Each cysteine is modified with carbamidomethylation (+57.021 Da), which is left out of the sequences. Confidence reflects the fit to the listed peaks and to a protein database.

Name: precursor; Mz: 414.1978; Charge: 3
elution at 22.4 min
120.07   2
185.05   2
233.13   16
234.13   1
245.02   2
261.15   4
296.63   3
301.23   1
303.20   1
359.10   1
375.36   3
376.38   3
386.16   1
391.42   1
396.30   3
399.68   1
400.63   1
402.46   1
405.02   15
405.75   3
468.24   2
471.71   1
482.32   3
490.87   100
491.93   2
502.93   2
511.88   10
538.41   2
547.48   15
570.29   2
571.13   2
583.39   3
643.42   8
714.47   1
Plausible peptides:
- FICLDCERK | confident
PTMs: only the fixed ones | Calculated monoisotopic mass: 1239.5740 Da | Intensity explained: 71% | Cleavages seen: 4 of 8 | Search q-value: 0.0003 | Source protein: Anti-sigma-G factor Gin (csfB, P37534) | Location: 28-36 | Species: Bacillus subtilis | Residues the ladder does not order: C3-D5, E7-K9
Assignments:
120.07   2 ?
185.05   2 ?
233.13   16 a2
234.13   1 ?
245.02   2 ?
261.15   4 b2
296.63   3 y4++
301.23   1 ?
303.20   1 ?
359.10   1 ?
375.36   3 ?
376.38   3 ?
386.16   1 ?
391.42   1 ?
396.30   3 b6-H2O++
399.68   1 ?
400.63   1 ?
402.46   1 ?
405.02   15 b6++
405.75   3 ?
468.24   2 ?
471.71   1 ?
482.32   3 ?
490.87   100 y7++
491.93   2 ?
502.93   2 ?
511.88   10 ?
538.41   2 ?
547.48   15 y8++
570.29   2 ?
571.13   2 ?
583.39   3 ?
643.42   8 ?
714.47   1 ?

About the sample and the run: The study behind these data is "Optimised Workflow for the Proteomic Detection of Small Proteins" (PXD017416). The biological material was derived from Bacillus subtilis subsp. subtilis str. 168. Sample conditions: strain: 168 trp+; material: cells (intracellular proteins); extract: Lys-C digest; method: LTQ Orbitrap Elite, CID. The data were collected using CID fragmentation. Fragment m/z values are accurate only to about 0.5.